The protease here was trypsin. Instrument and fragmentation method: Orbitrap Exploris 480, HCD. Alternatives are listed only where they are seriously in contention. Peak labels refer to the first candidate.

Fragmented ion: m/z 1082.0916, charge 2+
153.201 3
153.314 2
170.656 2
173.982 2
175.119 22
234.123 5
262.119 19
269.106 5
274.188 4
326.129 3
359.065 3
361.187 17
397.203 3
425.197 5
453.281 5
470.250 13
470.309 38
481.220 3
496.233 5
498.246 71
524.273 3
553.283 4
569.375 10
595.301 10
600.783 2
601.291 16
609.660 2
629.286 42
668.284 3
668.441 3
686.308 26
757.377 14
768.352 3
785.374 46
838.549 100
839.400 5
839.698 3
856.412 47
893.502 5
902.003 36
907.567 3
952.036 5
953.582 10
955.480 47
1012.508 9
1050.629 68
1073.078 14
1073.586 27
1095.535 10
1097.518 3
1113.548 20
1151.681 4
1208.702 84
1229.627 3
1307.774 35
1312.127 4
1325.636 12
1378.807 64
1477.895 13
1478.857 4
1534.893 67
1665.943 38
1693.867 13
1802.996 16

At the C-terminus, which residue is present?
It is arginine (R).

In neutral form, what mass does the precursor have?
2162.169 Da, calculated as (m/z − 1.00728) × 2.

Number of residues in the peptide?
Its length is 21 residues.

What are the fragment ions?
y1 175.119; y2 274.188; y4 470.309; y5 569.375; y6 668.441; y8 838.549; y9 953.582; y10 1050.629; y11 1151.681; y12 1208.702; y13 1307.774; y14 1378.807; y16 1534.893; y17 1665.943; y18 1802.996; y18^2 902.003; b2 262.119; b3 361.187; b4 498.246; b5 629.286; b6 686.308; b7 785.374; b8 856.412; b9 955.480; b10 1012.508; b11 1113.548; b13 1325.636; b17 1693.867; y4-17 453.281; b4-17 481.220; b7-17 768.352; b11-18 1095.535; a2 234.123; a4 470.250; a5 601.291; a7 757.377; prec-18^2 1073.078; prec-17^2 1073.586; internal HM 269.106; internal HMG 326.129; internal VHMG 425.197

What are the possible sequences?
NFVHMGVAVGTPN(deam)GLVVPVVR
Assignment confidence: 0.99